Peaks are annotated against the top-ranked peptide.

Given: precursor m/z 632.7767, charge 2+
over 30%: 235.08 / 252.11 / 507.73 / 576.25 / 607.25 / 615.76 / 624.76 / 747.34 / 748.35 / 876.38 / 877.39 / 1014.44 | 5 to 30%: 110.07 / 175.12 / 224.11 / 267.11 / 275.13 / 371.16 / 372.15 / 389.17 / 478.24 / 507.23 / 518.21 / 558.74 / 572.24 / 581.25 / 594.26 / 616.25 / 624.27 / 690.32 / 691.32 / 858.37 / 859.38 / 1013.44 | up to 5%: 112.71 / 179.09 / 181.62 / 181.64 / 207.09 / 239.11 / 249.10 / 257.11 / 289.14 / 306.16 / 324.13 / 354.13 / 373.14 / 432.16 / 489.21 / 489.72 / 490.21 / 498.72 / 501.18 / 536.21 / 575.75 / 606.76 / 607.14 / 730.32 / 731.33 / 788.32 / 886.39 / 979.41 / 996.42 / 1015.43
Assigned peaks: 175.12 (y1 +R) | 478.24 (y4 +ATM) | 690.32 (y6 +PD) | 747.34 (y7 +G) | 876.38 (y8 +E) | 1013.44 (y9 +H) | 507.23 (y9++) | 252.11 (b2 +NH) | 389.17 (b3 +H) | 518.21 (b4 +E) | 289.14 (y2-NH3) | 730.32 (y7-NH3) | 858.37 (y8-H2O) | 996.42 (y9-NH3) | 235.08 (b2-NH3) | 371.16 (b3-H2O) | 501.18 (b4-NH3) | 224.11 (a2) | 490.21 (a4) | 624.27 (prec-NH3++) | 239.11 (int. HE-CO) | 249.10 (int. HE-H2O) | 267.11 (int. HE) | 275.13 (int. HH) | 324.13 (int. HEG) | 110.07 (imm. H)
Candidates, best first:
- NHHEGPDATMR: very strong, 99%
Modifications: none | Formula: C50H77N19O18S | Calculated monoisotopic mass: 1263.5415 Da | Precursor mass error: -2.1 ppm | Explained intensity: 41% | Backbone bonds with an ion: 6 of 10 | Precursor neutral mass: 1263.539 Da

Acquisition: Organism: Arabidopsis thaliana. Sample conditions: genotype: DCS3 overexpression (HA tag); treatment: immunoprecipitation bait DCS3 (HA tag). Digestion protease: trypsin. Fragmentation by HCD; spectra measured on Orbitrap Fusion.